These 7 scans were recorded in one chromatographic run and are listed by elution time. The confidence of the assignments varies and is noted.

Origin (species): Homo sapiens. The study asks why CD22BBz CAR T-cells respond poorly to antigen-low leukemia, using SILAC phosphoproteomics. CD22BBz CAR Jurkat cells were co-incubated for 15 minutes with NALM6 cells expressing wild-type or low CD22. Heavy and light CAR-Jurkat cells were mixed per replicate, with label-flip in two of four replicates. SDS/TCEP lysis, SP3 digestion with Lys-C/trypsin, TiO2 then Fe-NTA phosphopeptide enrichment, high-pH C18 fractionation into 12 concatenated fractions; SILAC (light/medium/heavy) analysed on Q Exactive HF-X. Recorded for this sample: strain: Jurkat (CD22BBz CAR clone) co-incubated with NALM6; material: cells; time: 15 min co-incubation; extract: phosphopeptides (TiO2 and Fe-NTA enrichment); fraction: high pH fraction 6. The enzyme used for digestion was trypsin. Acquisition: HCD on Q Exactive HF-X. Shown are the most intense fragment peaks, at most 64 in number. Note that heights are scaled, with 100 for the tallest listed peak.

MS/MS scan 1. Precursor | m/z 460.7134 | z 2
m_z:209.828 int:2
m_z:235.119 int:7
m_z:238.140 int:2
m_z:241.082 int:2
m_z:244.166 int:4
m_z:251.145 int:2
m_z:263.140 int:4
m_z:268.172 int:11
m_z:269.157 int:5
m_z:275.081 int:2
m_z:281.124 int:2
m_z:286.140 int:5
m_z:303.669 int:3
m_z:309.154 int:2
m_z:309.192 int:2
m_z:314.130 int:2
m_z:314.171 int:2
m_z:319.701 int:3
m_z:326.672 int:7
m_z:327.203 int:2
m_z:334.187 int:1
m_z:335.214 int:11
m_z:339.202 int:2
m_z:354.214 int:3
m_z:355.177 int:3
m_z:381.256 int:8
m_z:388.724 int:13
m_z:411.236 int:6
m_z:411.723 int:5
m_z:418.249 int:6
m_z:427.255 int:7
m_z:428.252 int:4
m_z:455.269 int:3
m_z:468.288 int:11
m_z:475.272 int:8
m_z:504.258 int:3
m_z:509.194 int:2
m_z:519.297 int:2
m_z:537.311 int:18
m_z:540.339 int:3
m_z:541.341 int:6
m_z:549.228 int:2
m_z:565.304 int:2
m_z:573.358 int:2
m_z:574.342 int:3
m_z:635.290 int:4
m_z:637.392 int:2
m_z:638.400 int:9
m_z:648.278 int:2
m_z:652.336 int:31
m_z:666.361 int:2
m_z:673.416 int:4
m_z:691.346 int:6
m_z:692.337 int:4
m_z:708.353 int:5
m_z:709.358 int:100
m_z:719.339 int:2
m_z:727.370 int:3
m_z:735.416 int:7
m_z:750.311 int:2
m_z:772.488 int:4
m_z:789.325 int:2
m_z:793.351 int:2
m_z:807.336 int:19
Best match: LGDS(+79.97)SLSR(+6.02)
Estimated probability: 0.98
Cleavages seen: 6 of 7
Peaks accounted for:
- 251.145: y2-NH3
- 268.172: y2
- 269.157: y5-H3PO4^2+
- 286.140: b3
- 326.672: y6-H3PO4^2+
- 381.256: y3
- 411.723: precursor-H3PO4^2+
- 468.288: y4
- 537.311: y5-H3PO4
- 635.290: y5
- 652.336: y6-H3PO4
- 709.358: y7-H3PO4
- 750.311: y6
- 789.325: y7-H2O
- 807.336: y7

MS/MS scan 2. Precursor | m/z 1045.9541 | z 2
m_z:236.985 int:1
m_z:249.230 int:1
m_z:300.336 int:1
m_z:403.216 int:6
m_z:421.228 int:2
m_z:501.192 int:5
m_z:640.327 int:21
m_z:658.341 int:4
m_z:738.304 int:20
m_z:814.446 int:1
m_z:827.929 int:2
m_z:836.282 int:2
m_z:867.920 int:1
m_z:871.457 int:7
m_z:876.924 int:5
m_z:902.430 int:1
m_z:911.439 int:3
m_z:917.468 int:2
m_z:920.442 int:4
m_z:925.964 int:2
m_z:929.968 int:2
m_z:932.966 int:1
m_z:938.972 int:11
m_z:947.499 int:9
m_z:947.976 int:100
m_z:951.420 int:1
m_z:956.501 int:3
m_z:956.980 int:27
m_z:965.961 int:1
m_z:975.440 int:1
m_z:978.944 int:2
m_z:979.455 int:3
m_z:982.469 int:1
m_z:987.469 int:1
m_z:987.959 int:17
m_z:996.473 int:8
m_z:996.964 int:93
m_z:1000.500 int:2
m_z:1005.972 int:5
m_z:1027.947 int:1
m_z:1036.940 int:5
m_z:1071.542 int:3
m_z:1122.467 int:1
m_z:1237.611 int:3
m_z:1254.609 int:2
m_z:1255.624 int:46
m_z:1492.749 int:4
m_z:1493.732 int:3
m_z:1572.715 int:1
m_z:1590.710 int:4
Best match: GNS(+79.97)R(+6.02)PGT(+79.97)PSAEGGSTSSTLR(+6.02)
Estimated probability: 0.90
Cleavages seen: 7 of 19
Peaks accounted for:
- 403.216: b4-H3PO4
- 501.192: b4
- 738.304: b7-H3PO4
- 814.446: y8
- 827.929: y17-H3PO4^2+
- 836.282: b7
- 867.920: y17-H2O^2+
- 871.457: y9
- 876.924: y17^2+
- 911.439: y18-H3PO4^2+
- 951.420: y18-H2O^2+
- 996.964: precursor-H3PO4^2+
- 1000.500: y10
- 1036.940: precursor-H2O^2+
- 1071.542: y11
- 1122.467: b11-H3PO4
- 1237.611: y13-H2O
- 1255.624: y13
- 1492.749: y16-H3PO4
- 1572.715: y16-H2O
- 1590.710: y16

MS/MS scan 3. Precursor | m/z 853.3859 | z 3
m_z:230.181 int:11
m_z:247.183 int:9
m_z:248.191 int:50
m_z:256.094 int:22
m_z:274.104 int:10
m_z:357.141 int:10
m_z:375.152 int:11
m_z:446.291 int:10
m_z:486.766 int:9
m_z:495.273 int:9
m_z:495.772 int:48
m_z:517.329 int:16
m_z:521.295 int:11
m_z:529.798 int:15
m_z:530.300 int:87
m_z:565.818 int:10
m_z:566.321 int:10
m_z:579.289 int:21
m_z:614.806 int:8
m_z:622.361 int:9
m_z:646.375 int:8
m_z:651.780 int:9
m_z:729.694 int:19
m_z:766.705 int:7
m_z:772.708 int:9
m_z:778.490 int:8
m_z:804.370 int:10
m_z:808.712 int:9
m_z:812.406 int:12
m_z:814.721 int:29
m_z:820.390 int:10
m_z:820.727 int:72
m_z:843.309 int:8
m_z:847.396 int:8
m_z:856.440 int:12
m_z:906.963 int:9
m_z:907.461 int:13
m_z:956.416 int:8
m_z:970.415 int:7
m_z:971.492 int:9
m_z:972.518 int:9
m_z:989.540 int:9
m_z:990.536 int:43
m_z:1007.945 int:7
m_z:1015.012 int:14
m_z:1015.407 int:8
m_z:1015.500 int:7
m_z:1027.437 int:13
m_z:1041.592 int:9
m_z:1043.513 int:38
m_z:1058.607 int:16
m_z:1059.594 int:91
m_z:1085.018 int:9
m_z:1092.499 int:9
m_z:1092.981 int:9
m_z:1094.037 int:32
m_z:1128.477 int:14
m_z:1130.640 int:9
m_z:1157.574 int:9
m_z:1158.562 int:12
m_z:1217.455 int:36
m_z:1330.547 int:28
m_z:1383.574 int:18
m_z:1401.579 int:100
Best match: GSETGSETHESDLAPS(+79.97)DK(+4.03)EAPTPK(+4.03)
Estimated probability: 0.99
Cleavages seen: 11 of 23
Peaks accounted for:
- 230.181: y2-H2O
- 248.191: y2
- 256.094: b3-H2O
- 274.104: b3
- 357.141: b4-H2O
- 375.152: b4
- 446.291: y4
- 517.329: y5
- 530.300: y10-H3PO4^2+
- 565.818: y11-H3PO4^2+
- 566.321: y11-H3PO4^2+ iso1
- 579.289: y10^2+
- 614.806: y11^2+
- 622.361: y12-H3PO4^2+
- 646.375: y6
- 778.490: y7
- 820.727: precursor-H3PO4^3+
- 856.440: y16-H3PO4^2+
- 906.963: y17-H3PO4^2+
- 907.461: y17-H3PO4^2+ iso1
- 971.492: y18-H3PO4^2+
- 1007.945: b20-H3PO4^2+
- 1015.012: y19-H3PO4^2+
- 1015.407: b10
- 1043.513: y20-H3PO4^2+
- 1059.594: y10-H3PO4
- 1092.499: y20^2+
- 1094.037: y21-H3PO4^2+
- 1130.640: y11-H3PO4
- 1157.574: y10
- 1158.562: y22-H3PO4^2+
- 1217.455: b12
- 1330.547: b13
- 1383.574: b14-H2O
- 1401.579: b14

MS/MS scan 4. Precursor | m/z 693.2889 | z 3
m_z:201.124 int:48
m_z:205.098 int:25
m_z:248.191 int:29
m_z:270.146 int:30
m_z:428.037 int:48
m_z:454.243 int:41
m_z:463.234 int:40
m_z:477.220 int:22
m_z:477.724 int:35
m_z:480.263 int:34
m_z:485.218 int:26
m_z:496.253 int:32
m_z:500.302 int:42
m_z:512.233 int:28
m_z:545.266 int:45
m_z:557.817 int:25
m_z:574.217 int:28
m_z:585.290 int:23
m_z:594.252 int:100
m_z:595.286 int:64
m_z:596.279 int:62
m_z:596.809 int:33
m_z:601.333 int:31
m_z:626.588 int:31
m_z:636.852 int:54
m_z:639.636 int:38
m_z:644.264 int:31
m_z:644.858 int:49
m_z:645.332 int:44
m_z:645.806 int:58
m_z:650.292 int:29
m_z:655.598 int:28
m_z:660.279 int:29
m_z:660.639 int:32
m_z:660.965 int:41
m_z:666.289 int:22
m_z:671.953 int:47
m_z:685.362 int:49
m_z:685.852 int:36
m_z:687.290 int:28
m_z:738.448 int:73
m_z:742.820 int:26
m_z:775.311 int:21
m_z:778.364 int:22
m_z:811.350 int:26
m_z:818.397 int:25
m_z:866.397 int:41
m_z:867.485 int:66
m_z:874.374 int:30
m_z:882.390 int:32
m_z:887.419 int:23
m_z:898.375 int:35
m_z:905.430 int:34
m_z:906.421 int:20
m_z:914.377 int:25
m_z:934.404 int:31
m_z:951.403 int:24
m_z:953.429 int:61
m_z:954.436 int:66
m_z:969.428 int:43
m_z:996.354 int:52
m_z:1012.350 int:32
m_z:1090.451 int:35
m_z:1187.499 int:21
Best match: LSSAHS(+79.97)M(+15.99)SDLSGSHMSSEK(+4.03)
Estimated probability: 0.55
Other candidates: LSSAHSM(+15.99)S(+79.97)DLSGSHMSSEK(+4.03) (0.25); LSSAHS(+79.97)MSDLSGSHM(+15.99)SSEK(+4.03) (0.10)
Same sequence; the site is what is uncertain.
Peaks accounted for under the best match:
- 201.124: b2
- 270.146: b3-H2O
- 454.243: y4
- 477.220: y9^2+
- 496.253: b5
- 585.290: y5
- 626.588: y17^3+
- 655.598: y18^3+
- 660.639: precursor-H3PO4^3+
- 671.953: precursor-CH4SO^3+
- 687.290: precursor-H2O^3+
- 742.820: y14-H3PO4^2+
- 811.350: y15-H3PO4^2+
- 866.397: y8
- 914.377: b9-H3PO4
- 953.429: y9
- 954.436: y9 iso1
- 1012.350: b9

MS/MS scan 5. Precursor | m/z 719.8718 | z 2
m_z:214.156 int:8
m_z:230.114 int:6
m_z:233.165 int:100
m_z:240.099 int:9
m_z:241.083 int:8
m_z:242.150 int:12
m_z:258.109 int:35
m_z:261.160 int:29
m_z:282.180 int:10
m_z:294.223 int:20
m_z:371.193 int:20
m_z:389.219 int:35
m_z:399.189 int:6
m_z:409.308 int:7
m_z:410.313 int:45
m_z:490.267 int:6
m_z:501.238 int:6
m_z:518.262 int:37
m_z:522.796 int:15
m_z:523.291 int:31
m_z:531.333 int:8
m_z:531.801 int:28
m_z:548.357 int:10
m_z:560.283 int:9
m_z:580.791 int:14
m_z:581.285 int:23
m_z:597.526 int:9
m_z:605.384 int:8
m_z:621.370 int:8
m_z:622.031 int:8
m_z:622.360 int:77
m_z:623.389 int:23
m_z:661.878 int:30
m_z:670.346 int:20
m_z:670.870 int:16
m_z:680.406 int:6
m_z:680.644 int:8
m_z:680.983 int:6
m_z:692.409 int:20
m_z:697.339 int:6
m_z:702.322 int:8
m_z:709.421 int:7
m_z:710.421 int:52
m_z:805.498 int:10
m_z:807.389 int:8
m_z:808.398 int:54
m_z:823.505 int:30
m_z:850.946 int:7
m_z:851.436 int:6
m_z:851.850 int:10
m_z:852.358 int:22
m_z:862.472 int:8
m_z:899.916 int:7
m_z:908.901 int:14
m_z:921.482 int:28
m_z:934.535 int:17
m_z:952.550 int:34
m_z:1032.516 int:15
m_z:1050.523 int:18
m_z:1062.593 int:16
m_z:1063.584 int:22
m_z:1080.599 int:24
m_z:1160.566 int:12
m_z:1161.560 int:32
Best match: FIQELSGSS(+79.97)PK(+4.03)R(+6.02)
Estimated probability: 0.95
Other candidates: FIQELSGS(+79.97)SPK(+4.03)R(+6.02) (0.05)
Same sequence; the site is what is uncertain.
Cleavages seen: 5 of 11
Peaks accounted for under the best match:
- 214.156: internal IQ-CO
- 230.114: internal QE-CO
- 233.165: a2
- 240.099: internal QE-H2O
- 242.150: internal IQ
- 258.109: internal QE
- 261.160: b2
- 371.193: internal IQE
- 389.219: b3
- 410.313: y3
- 490.267: a4
- 501.238: b4-NH3
- 518.262: b4
- 560.283: y4-NH3
- 580.791: y10-H2O^2+
- 581.285: y10-NH3^2+
- 623.389: y6-H3PO4
- 710.421: y7-H3PO4
- 808.398: y7
- 823.505: y8-H3PO4
- 921.482: y8
- 952.550: y9-H3PO4
- 1032.516: y9-H2O
- 1050.523: y9
- 1080.599: y10-H3PO4
- 1160.566: y10-H2O
- 1161.560: y10-NH3

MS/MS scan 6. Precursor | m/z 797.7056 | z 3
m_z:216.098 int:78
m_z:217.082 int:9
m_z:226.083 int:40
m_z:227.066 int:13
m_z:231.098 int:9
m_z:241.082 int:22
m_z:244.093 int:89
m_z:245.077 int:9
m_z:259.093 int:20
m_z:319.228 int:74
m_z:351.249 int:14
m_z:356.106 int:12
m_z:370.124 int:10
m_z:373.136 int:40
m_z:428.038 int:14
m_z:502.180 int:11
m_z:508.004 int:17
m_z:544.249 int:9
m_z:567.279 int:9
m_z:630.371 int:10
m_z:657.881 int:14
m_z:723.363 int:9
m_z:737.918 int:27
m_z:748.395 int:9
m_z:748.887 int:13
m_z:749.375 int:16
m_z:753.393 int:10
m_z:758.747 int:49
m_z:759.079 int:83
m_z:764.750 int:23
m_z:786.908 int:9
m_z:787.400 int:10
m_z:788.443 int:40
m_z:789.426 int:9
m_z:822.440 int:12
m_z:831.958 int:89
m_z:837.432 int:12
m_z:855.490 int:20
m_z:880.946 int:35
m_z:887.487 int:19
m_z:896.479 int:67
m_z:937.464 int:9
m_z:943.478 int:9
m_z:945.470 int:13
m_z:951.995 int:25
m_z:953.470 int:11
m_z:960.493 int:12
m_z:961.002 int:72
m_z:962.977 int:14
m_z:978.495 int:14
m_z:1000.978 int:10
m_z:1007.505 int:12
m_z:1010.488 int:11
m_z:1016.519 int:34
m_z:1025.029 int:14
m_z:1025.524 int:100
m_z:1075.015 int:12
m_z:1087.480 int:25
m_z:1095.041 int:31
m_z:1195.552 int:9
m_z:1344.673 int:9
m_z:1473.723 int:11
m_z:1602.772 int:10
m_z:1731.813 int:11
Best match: NEEEESTSQIER(+6.02)PLS(+79.97)QEPAK(+4.03)
Estimated probability: 0.90
Cleavages seen: 8 of 19
Peaks accounted for:
- 216.098: a2
- 217.082: internal ES
- 226.083: b2-H2O
- 227.066: b2-NH3
- 231.098: internal EE-CO
- 241.082: internal EE-H2O
- 244.093: b2
- 259.093: internal EE
- 319.228: y3
- 356.106: b3-NH3
- 373.136: b3
- 502.180: b4
- 630.371: y11-H3PO4^2+
- 737.918: y13-H3PO4^2+
- 786.908: y13^2+
- 788.443: y14-H3PO4^2+
- 831.958: y15-H3PO4^2+
- 837.432: y14^2+
- 855.490: y8-H3PO4
- 880.946: y15^2+
- 896.479: y16-H3PO4^2+
- 945.470: y16^2+
- 953.470: y8
- 961.002: y17-H3PO4^2+
- 1000.978: y17-H2O^2+
- 1025.524: y18-H3PO4^2+

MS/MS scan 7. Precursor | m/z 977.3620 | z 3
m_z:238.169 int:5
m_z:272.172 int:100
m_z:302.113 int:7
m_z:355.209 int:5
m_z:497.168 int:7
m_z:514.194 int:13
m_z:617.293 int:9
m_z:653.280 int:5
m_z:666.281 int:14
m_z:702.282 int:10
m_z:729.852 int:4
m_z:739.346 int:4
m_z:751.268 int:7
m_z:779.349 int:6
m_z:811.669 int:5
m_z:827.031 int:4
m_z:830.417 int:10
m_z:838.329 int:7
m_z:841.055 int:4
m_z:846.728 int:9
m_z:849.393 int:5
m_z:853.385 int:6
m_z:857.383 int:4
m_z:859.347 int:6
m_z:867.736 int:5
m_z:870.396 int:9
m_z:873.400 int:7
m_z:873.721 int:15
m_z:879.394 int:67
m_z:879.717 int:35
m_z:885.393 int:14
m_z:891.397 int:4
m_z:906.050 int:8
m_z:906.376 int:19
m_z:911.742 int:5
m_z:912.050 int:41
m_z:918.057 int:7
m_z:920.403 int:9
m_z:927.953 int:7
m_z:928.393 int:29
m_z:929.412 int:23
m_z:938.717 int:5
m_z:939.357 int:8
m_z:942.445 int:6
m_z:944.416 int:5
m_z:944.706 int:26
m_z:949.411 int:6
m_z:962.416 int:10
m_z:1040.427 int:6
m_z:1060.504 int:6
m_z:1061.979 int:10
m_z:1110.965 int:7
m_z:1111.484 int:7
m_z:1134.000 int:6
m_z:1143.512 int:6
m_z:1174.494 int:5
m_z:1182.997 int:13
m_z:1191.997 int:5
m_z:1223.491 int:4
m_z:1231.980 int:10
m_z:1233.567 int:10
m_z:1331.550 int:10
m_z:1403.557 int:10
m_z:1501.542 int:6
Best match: WDET(+79.97)PKT(+79.97)ERDT(+79.97)PGHGSGWAET(+79.97)PR
Estimated probability: 0.80
Other candidates: WDET(+79.97)PKT(+79.97)ERDT(+79.97)PGHGS(+79.97)GWAETPR (0.05)
Same sequence; the site is what is uncertain.
Peaks accounted for under the best match:
- 272.172: y2
- 302.113: b2
- 355.209: y3-H3PO4
- 514.194: b4-H3PO4
- 617.293: y12-H3PO4^2+
- 666.281: y12^2+
- 739.346: b6-H3PO4
- 751.268: b11-H3PO4^2+
- 942.445: y9-H3PO4
- 944.706: precursor-H3PO4^3+
- 1040.427: y9
- 1110.965: y19-H3PO4^2+
- 1233.567: y12-H3PO4
- 1331.550: y12
- 1501.542: b11-H3PO4